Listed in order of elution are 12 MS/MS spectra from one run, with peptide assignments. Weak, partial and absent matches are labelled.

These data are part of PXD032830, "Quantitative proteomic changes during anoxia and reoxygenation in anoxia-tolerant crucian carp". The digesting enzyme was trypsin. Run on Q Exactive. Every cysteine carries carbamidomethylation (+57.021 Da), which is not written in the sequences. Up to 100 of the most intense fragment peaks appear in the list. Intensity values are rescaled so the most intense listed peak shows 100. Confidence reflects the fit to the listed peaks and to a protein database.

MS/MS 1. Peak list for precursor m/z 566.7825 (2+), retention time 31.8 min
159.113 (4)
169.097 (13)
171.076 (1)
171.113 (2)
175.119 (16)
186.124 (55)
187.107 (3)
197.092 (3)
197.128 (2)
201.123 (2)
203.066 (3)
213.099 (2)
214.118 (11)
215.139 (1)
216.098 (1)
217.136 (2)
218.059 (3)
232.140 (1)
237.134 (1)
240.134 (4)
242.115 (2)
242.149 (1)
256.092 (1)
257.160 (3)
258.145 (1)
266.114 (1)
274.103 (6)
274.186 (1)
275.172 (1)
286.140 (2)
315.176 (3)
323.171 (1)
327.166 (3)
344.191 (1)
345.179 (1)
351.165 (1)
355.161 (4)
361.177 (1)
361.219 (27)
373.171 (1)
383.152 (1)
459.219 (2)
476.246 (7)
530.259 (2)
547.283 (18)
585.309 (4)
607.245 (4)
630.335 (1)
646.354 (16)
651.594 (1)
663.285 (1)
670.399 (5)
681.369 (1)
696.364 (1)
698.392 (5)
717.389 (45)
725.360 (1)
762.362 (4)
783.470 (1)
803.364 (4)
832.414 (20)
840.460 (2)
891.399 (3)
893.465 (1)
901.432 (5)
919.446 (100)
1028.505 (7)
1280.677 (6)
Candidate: NVSDAVADSVR (confidence 0.99)
Precursor mass error: -1.4 ppm | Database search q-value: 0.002 | Order taken from the database: N1-V2
Matched peaks: 159.113 is VS-CO internal; 169.097 is VS-H2O internal; 171.113 is AV internal; 175.119 is y1; 186.124 is a2; 187.107 is VS internal; 197.092 is b2-NH3; 203.066 is SD internal; 214.118 is b2; 242.149 is AVA internal; 256.092 is SDA-H2O internal; 257.160 is y2-NH3; 274.103 is SDA internal; 274.186 is y2; 286.140 is DAV internal; 344.191 is y3-NH3; 361.219 is y3; 373.171 is VSDA internal; 459.219 is y4-NH3; 476.246 is y4; 530.259 is y5-NH3; 547.283 is y5; 646.354 is y6; 717.389 is y7; 832.414 is y8; 901.432 is y9-H2O; 919.446 is y9

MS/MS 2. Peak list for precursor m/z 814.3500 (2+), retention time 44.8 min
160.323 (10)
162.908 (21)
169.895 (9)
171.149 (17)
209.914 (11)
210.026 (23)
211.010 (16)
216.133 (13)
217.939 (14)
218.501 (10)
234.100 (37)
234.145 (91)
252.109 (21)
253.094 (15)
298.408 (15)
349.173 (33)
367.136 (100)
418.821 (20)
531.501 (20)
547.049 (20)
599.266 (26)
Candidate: GGHDLESGEFSYDSK (confidence 0.85) or other (confidence 0.15)
Precursor mass error: +3.5 ppm | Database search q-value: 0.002 | Order taken from the database: G1-H3, L5-F10, S11-Y12, S14-K15
Matched peaks: 216.133 is y2-H2O; 234.100 is b3-H2O; 234.145 is y2; 252.109 is b3; 253.094 is HD internal; 349.173 is y3; 367.136 is b4; 599.266 is y5

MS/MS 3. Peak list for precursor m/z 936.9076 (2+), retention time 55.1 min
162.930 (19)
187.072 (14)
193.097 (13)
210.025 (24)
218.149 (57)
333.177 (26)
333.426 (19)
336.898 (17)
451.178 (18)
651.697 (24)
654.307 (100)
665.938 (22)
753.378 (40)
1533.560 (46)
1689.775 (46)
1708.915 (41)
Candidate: MADGSCQDAAIVGYTDAK (confidence 0.60) or other (confidence 0.40)
Matched peaks: 187.072 is AD internal; 218.149 is y2; 333.177 is y3; 654.307 is y6; 753.378 is y7

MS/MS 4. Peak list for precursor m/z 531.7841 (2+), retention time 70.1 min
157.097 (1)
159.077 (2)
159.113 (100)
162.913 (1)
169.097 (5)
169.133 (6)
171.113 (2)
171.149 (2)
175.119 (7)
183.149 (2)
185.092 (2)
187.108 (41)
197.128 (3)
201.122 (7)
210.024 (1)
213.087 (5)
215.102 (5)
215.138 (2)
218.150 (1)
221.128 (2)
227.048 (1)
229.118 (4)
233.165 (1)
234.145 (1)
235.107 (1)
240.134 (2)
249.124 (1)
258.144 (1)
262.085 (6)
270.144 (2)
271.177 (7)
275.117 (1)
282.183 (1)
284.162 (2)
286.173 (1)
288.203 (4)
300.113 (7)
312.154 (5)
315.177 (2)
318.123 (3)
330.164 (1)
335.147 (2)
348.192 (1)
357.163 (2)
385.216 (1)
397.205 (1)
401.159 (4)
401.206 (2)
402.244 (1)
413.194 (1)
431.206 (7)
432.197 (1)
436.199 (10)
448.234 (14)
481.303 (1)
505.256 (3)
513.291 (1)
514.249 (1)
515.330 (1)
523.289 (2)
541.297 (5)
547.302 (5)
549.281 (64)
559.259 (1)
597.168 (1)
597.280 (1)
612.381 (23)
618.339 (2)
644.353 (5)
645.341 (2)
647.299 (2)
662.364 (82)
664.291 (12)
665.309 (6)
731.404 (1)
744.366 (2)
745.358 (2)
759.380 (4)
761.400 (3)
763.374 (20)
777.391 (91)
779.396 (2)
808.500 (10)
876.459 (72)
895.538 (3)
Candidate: TIADIIRTC (confidence 0.98)
Precursor mass error: -0.3 ppm | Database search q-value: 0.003 | Order taken from the database: T1-I2, R7-C9
Matched peaks: 197.128 is b2-H2O; 215.138 is b2; 262.085 is y2-H2O; 286.173 is b3; 401.206 is b4; 436.199 is y3; 549.281 is y4; 644.353 is y5-H2O; 645.341 is y5-NH3; 662.364 is y5; 759.380 is y6-H2O; 777.391 is y6

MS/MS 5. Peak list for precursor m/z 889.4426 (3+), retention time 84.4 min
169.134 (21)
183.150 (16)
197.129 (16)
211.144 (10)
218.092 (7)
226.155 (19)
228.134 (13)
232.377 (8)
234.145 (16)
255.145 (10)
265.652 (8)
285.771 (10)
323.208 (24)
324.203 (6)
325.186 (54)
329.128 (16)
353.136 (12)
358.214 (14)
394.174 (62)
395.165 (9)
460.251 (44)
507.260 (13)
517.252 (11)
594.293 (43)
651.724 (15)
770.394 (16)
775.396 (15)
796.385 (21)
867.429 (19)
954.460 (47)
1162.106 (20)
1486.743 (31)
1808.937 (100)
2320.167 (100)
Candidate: MSQPVQLSDRETLLNSATTSLCSK (confidence 0.90)
Precursor mass error: +0.3 ppm | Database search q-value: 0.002 | Order taken from the database: M1-Q3, P4-N15, S23-K24
Matched peaks: 234.145 is y2; 325.186 is QPV internal; 329.128 is b3-H2O; 394.174 is y3; 507.260 is y4; 594.293 is y5; 796.385 is y7; 867.429 is y8; 954.460 is y9; 2320.167 is y21

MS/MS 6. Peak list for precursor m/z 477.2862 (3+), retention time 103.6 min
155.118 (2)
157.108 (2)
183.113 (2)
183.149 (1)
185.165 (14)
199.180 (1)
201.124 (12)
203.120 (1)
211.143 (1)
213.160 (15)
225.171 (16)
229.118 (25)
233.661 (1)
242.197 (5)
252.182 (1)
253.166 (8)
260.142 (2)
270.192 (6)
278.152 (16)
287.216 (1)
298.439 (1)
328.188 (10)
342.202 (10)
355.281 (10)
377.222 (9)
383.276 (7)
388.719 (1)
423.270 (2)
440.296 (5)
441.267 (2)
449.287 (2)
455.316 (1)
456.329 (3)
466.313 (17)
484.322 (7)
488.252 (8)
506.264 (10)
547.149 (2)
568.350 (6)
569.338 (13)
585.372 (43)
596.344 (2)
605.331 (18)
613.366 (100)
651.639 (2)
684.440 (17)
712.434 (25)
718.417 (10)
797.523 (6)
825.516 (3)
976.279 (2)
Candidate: RLITEVLVEVMK (confidence 0.99)
Precursor mass error: -0.5 ppm | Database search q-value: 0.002 | Order taken from the database: R1-L2, M11-K12
Matched peaks: 185.165 is VL-CO internal; 201.124 is EV-CO internal; 213.160 is VL internal; 229.118 is EV internal; 233.661 is b4-H2O++; 242.197 is a2; 252.182 is b2-H2O; 253.166 is b2-NH3; 260.142 is y2-H2O; 270.192 is b2; 278.152 is y2; 328.188 is VEV internal; 342.202 is EVL internal; 355.281 is a3; 377.222 is y3; 383.276 is b3; 441.267 is EVLV internal; 456.329 is a4; 466.313 is b4-H2O; 484.322 is b4; 488.252 is y4-H2O; 506.264 is y4; 585.372 is a5; 596.344 is b5-NH3; 605.331 is y5; 613.366 is b5; 684.440 is a6; 712.434 is b6; 718.417 is y6; 797.523 is a7; 825.516 is b7

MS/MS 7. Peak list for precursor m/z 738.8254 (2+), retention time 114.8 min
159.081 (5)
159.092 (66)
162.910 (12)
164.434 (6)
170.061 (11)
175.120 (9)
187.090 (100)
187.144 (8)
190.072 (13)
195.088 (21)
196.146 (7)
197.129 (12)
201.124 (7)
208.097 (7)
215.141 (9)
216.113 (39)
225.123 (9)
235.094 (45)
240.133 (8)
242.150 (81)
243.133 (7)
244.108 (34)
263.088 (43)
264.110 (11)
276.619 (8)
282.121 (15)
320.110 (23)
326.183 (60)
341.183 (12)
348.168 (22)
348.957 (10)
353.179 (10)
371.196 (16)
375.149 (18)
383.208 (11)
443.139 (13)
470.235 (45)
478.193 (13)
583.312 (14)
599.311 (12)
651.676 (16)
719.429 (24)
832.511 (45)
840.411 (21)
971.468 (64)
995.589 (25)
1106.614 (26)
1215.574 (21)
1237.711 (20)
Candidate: MMGWMEQISGHGL (confidence 0.99)
Precursor mass error: +0.2 ppm | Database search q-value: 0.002 | Order taken from the database: E6-Q7, H11-L13
Matched peaks: 159.092 is imm. W; 235.094 is a2; 263.088 is b2; 264.110 is SGH-H2O internal; 282.121 is SGH internal; 320.110 is b3; 326.183 is y3; 371.196 is EQI internal; 375.149 is MGW internal; 383.208 is y4; 470.235 is y5; 583.312 is y6; 840.411 is y8; 971.468 is y9

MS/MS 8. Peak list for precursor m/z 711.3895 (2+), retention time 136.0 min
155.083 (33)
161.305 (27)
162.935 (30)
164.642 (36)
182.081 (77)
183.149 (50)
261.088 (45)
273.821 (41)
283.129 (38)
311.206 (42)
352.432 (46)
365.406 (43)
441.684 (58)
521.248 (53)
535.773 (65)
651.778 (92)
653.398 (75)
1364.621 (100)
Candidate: SGKGPILMELLTY (confidence 0.85) or other (confidence 0.15)
Precursor mass error: +0.6 ppm | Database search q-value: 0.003 | Order taken from the database: S1-L7, M8-L11
Matched peaks: 182.081 is y1; 283.129 is y2; 653.398 is b7

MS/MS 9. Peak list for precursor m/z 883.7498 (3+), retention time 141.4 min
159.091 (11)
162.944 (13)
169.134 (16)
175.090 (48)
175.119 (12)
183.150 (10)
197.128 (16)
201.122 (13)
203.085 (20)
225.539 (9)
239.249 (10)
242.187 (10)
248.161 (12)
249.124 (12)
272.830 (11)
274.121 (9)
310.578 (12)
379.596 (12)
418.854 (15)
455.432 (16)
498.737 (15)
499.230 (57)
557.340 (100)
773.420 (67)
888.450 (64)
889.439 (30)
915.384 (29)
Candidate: AMADTFLEHMCLLDIDSEPTIAR (confidence 0.90)
Precursor mass error: -0.3 ppm | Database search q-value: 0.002 | Order taken from the database: A1-M2, D4-I15, S17-E18, P19-A22
Matched peaks: 175.090 is a2; 175.119 is y1; 203.085 is b2; 249.124 is TF internal; 274.121 is b3; 557.340 is y5; 773.420 is y7; 888.450 is y8

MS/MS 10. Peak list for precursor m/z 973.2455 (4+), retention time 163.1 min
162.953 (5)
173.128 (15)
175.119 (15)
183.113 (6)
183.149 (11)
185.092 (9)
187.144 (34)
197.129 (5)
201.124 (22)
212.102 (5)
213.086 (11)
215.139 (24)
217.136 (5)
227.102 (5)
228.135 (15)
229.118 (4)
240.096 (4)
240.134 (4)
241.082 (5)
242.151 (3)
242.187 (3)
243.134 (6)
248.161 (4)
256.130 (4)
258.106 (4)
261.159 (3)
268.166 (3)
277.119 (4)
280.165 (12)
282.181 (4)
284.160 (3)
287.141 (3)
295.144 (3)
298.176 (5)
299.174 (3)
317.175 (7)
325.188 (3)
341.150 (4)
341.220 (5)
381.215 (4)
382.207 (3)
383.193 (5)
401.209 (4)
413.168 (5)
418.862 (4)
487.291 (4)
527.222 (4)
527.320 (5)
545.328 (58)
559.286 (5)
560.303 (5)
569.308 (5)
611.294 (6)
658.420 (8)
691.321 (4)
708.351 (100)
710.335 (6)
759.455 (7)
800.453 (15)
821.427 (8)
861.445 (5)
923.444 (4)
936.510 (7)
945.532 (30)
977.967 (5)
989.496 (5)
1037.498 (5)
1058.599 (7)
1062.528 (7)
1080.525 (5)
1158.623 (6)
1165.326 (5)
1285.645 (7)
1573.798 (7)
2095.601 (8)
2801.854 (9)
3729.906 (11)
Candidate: TLADAEGDVFRGLQ(deam)VVEHTCSITSLMLGETLPSLTK (confidence 0.75) or TLADAEGDVFRGLQVVEHTCSITSLMLGETLPSLTK picked at isotope +1 (confidence 0.10) or TLADAEGDVFRGLQVVEHTCSITSLMLGETLPSITK picked at isotope +1 (confidence 0.10)
Matched peaks under the best match: 187.144 is a2; 197.129 is b2-H2O; 215.139 is b2; 248.161 is y2; 258.106 is ADA internal; 268.166 is b3-H2O; 280.165 is LPS-H2O internal; 298.176 is LPS internal; 383.193 is b4-H2O; 401.209 is b4; 527.320 is y5-H2O; 545.328 is y5; 658.420 is y6; 759.455 is y7; 945.532 is y9; 1058.599 is y10; 1573.798 is b15

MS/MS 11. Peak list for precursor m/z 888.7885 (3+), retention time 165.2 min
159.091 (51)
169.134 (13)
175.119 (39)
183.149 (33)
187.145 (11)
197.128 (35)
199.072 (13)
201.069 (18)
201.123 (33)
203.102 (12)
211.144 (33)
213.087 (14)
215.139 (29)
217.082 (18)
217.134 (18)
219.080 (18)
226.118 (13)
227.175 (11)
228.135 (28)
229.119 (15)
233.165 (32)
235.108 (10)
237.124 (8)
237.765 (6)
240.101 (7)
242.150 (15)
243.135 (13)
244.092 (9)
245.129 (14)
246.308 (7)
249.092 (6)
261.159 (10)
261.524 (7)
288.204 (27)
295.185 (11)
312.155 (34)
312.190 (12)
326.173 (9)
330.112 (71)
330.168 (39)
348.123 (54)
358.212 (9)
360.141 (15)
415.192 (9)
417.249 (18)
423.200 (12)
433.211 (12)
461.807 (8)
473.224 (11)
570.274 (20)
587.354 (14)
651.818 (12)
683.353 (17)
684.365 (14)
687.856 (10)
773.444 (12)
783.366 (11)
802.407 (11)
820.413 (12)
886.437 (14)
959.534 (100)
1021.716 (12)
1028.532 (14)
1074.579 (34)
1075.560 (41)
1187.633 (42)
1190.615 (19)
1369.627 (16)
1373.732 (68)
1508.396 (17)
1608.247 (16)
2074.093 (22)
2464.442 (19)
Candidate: MSELFPLTEEIWLDWLKDEIR picked at isotope +1 (confidence 0.99)
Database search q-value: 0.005 | Order taken from the database: M1-S2, L4-F5, P6-I11, L16-D18
Matched peaks: 159.091 is imm. W; 175.119 is y1; 201.069 is b2-H2O; 219.080 is b2; 288.204 is y2; 312.155 is SEL-H2O internal; 312.190 is PLT internal; 330.112 is b3-H2O; 330.168 is SEL internal; 348.123 is b3; 358.212 is LFP internal; 360.141 is TEE internal; 417.249 is y3; 473.224 is LTEE internal; 570.274 is PLTEE internal; 773.444 is y6; 959.534 is y7; 1028.532 is y16++; 1074.579 is y8; 1187.633 is y9; 1373.732 is y10

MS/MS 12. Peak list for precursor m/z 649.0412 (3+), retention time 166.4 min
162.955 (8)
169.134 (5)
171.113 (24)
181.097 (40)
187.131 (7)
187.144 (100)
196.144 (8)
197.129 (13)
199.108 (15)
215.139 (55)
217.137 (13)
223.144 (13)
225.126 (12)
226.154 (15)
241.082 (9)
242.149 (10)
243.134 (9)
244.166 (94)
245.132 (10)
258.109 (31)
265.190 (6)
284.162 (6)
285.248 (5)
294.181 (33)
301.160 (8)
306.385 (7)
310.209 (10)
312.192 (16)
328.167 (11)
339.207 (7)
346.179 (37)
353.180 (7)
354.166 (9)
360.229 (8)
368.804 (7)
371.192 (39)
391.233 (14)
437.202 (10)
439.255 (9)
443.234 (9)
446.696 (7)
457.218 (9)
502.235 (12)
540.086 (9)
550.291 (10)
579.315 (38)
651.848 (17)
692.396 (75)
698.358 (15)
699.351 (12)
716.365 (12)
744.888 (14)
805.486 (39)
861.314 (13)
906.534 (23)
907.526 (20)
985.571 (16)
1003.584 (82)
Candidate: TLMLQELLPTILSTFPK (confidence 0.99)
Precursor mass error: +0.6 ppm | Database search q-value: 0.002 | Order taken from the database: T1-L2, L4-E6, S13-T14, P16-K17
Matched peaks: 171.113 is PT-CO internal; 181.097 is PT-H2O internal; 187.144 is a2; 197.129 is b2-H2O; 199.108 is PT internal; 215.139 is b2; 217.137 is LM-CO internal; 225.126 is EL-H2O internal; 226.154 is y2-H2O; 242.149 is LQ internal; 243.134 is EL internal; 244.166 is y2; 245.132 is LM internal; 258.109 is QE internal; 294.181 is LPT-H2O internal; 312.192 is LPT internal; 328.167 is b3-H2O; 346.179 is b3; 353.180 is LQE-H2O internal; 371.192 is LQE internal; 391.233 is y3; 502.235 is MLQE internal; 579.315 is y5; 692.396 is y6; 698.358 is b6-H2O; 716.365 is b6; 805.486 is y7; 906.534 is y8; 985.571 is y9-H2O; 1003.584 is y9